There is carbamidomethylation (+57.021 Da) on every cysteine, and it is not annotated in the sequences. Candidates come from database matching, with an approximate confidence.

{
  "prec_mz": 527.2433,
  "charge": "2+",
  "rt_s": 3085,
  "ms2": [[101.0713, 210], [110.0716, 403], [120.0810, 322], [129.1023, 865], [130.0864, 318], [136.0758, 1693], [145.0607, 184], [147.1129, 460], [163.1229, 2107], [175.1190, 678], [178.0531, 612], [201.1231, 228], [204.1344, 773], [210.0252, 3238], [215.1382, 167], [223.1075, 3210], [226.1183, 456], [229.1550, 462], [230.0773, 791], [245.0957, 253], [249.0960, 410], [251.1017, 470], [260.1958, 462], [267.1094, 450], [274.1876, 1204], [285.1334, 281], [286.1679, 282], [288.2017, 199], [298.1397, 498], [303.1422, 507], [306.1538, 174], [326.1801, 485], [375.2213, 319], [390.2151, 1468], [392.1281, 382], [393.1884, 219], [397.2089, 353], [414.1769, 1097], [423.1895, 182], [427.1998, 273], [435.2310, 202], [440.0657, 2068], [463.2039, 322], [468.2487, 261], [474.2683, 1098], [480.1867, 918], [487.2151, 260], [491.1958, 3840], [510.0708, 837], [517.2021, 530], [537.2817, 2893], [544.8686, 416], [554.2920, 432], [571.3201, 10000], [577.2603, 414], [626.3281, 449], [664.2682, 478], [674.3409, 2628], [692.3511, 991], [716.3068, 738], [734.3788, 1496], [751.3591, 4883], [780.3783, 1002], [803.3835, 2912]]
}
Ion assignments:
147.1129,y1 +K
204.1344,y2 +G
390.2151,y3 +W
537.2817,y4 +F
674.3409,y5 +H
803.3835,y6 +E
251.1017,b2 +SY
517.2021,b4 +EH
664.2682,b5 +F
129.1023,y1-18
130.0864,y1-17
393.1884,y6-18^2
223.1075,a2
414.1769,internal EHF
110.0716,immonium H
120.0810,immonium F
136.0758,immonium Y
Proposed peptide: SYEHFWGK [confident]
Chemical formula: C51H64N12O13
Calculated monoisotopic mass: 1052.4716 Da
Matched intensity: 31%
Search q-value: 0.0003
Precursor neutral mass: 1052.472 Da
Order not fixed by the main ion series: S1-Y2

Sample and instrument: Organism(s): Chlamydomonas reinhardtii. Sample conditions: material: isolated lipid droplets; treatment: nitrogen starvation; genotype: wild type. The protease here was trypsin. Measurements were performed with Q Exactive HF as the instrument.